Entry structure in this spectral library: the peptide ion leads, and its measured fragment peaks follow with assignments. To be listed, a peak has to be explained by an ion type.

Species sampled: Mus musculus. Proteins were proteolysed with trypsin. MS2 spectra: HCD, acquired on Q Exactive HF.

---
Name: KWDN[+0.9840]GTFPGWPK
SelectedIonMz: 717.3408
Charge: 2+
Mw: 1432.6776
peaks:
  120.080: 0.40  # F immonium
  127.087: 0.04  # PG-CO internal
  129.102: 0.99  # y1-H2O
  130.086: 0.28  # y1-NH3
  147.112: 0.37  # y1
  155.081: 0.08  # PG internal
  159.091: 0.74  # W immonium
  226.154: 0.22  # y2-H2O
  244.164: 1.00  # y2
  298.153: 0.06  # b2-NH3
  315.179: 0.05  # b2
  341.158: 0.06  # PGW internal
  545.238: 0.05  # b4
  584.316: 0.25  # y5
  850.366: 0.04  # b7
  1004.459: 0.20  # b9
  1119.516: 0.09  # y10
  1305.593: 0.07  # y11
Est. probability: 95%

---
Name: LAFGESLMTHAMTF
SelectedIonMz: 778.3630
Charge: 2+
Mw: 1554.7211
peaks:
  120.080: 1.00  # F immonium
  157.133: 0.28  # a2
  166.086: 0.15  # y1
  177.101: 0.05  # FG-CO internal
  185.128: 0.30  # b2
  187.070: 0.05  # GE internal
  191.117: 0.08  # AF-CO internal
  201.122: 0.04  # SL internal
  205.096: 0.15  # FG internal
  209.103: 0.09  # HA internal
  219.112: 0.05  # AF internal
  233.094: 0.04  # MT internal
  239.113: 0.06  # TH internal
  249.122: 0.04  # y2-H2O
  267.133: 0.18  # y2
  274.102: 0.04  # GES internal
  276.133: 0.04  # AFG internal
  310.150: 0.07  # THA internal
  334.138: 0.09  # FGE internal
  370.153: 0.03  # MTH internal
  405.175: 0.04  # AFGE internal
  421.170: 0.03  # FGES internal
  441.188: 0.11  # MTHA internal
  588.256: 0.03  # y5-H2O
  606.266: 0.11  # y5
  707.315: 0.06  # y6
  838.355: 0.06  # y7
  951.437: 0.04  # y8
  1038.465: 0.07  # y9
  1158.565: 0.05  # b11
  1206.530: 0.05  # y11-H2O
  1224.531: 0.10  # y11
  1371.613: 0.06  # y12
Est. probability: 99%

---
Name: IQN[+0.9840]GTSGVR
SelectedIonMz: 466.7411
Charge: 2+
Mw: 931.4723
peaks:
  157.109: 0.02  # y1-H2O
  158.092: 0.03  # y1-NH3
  175.118: 0.40  # y1
  225.122: 0.16  # b2-NH3
  242.149: 0.13  # b2
  274.188: 0.02  # y2
  331.208: 0.12  # y3
  401.195: 0.19  # y8-H2O 2+
  418.239: 0.18  # y4
  515.245: 0.03  # b5
  519.285: 0.04  # y5
  576.307: 0.40  # y6
  673.322: 0.03  # y7-H2O
  674.309: 0.12  # y7-NH3
  691.334: 1.00  # y7
  801.376: 0.03  # y8-H2O
  802.365: 0.18  # y8-NH3
  819.386: 0.19  # y8
Est. probability: 99%

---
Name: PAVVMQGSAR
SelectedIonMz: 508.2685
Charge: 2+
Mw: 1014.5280
peaks:
  141.102: 0.50  # a2
  143.118: 0.03  # AV-CO internal
  158.092: 0.04  # y1-NH3
  169.096: 1.00  # b2
  171.112: 0.03  # AV internal
  171.149: 0.05  # VV-CO internal
  175.118: 0.15  # y1
  199.144: 0.03  # VV internal
  203.120: 0.04  # VM-CO internal
  231.115: 0.01  # VM internal
  240.170: 0.04  # a3
  246.154: 0.02  # y2
  260.106: 0.03  # MQ internal
  268.164: 0.48  # b3
  270.181: 0.01  # AVV internal
  333.187: 0.01  # y3
  339.237: 0.07  # a4
  367.234: 0.08  # b4
  373.183: 0.03  # y4-NH3
  390.207: 0.13  # y4
  500.255: 0.01  # y5-H2O
  501.240: 0.04  # y5-NH3
  518.266: 0.18  # y5
  632.279: 0.03  # y6-NH3
  649.305: 0.50  # y6
  731.346: 0.02  # y7-NH3
  748.373: 0.51  # y7
  847.440: 0.40  # y8
  918.479: 0.30  # y9
Est. probability: 99%